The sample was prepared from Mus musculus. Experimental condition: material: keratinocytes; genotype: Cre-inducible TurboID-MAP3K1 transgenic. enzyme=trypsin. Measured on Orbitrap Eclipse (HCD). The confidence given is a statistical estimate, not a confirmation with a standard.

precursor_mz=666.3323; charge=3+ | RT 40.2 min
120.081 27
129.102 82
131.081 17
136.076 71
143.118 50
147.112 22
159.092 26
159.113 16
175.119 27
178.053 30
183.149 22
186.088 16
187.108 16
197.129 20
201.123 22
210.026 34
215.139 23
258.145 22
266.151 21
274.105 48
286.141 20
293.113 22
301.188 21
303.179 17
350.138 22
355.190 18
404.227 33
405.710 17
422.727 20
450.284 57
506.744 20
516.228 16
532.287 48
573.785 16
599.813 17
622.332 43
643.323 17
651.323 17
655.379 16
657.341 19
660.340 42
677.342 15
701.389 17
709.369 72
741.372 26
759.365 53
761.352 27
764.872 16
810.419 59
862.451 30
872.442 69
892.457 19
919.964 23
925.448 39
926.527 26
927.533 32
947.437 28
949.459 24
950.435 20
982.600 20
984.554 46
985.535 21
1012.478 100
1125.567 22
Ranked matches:
1) [+57.0215]-TDLEKDIISDTSGDFRK [60%]
2) TD[+57.0215]LEKDIISDTSGDFRK [20%]
From protein: Annexin A2 (Anxa2, P07356)
Taxon: Mus musculus
Peaks accounted for (top candidate): 147.11 y(1) | 450.28 y(3) | 622.33 y(5) | 709.37 y(6) | 355.19 y(6)^2 | 810.42 y(7) | 405.71 y(7)^2 | 925.45 y(8) | 1012.48 y(9) | 506.74 y(9)^2 | 1125.57 y(10) | 677.34 y(12)^2 | 862.45 y(15)^2 | 919.96 y(16)^2 | 274.11 b(2) | 516.23 b(4) | 759.37 b(6) | 872.44 b(7) | 985.54 b(8) | 129.10 y(1)-H2O | 131.08 a(1) | 660.34 p-H2O^3 | 201.12 IS internal | 258.15 EK internal | 120.08 immonium F